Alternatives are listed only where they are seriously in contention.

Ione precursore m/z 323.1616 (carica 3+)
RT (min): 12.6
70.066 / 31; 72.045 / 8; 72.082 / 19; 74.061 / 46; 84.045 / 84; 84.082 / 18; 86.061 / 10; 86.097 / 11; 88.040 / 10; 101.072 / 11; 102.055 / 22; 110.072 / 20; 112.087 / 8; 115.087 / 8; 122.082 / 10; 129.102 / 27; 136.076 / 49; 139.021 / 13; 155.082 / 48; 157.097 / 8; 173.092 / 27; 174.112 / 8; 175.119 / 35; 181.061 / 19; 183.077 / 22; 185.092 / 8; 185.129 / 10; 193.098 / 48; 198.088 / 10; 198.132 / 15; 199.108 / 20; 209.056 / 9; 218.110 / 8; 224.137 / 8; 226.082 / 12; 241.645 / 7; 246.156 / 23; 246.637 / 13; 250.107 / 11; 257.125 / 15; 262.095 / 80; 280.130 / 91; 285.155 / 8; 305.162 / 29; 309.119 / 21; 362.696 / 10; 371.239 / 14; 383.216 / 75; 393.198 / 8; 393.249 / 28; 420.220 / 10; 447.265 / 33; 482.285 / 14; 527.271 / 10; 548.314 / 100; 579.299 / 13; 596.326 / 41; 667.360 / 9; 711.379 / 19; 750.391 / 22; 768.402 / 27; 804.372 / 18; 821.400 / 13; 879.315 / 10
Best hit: ENGANVHAR (confidence 0.99)
Mods: none | Calculated monoisotopic mass: 966.4631 Da | Intensity explained: 28% | Protein match: Transient receptor potential cation channel subfamily V member 2 (TRPV2, Q9Y5S1) | Neutral mass: 966.463 Da
Fragment matches: 72.08 [Imm-V] | 84.05 [Imm-E-H2O] | 102.06 [a1] | 110.07 [Imm-H] | 112.09 [Imm-R-NH3] | 175.12 [y1] | 226.08 [b2-H2O] | 241.65 [y4 2+] | 246.16 [y2] | 285.16 [int ANV] | 362.70 [y7 2+] | 383.22 [y3] | 482.29 [y4] | 579.30 [y5-NH3] | 596.33 [y5] | 667.36 [y6] | 821.40 [y8-NH3]

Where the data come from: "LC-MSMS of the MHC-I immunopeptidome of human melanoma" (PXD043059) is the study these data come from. The sample analysed here came from Homo sapiens. Recorded for this sample: extract: MHC class I immunoprecipitated peptides. No digest: the peptides were measured without adding a protease. Recorded on orbitrap.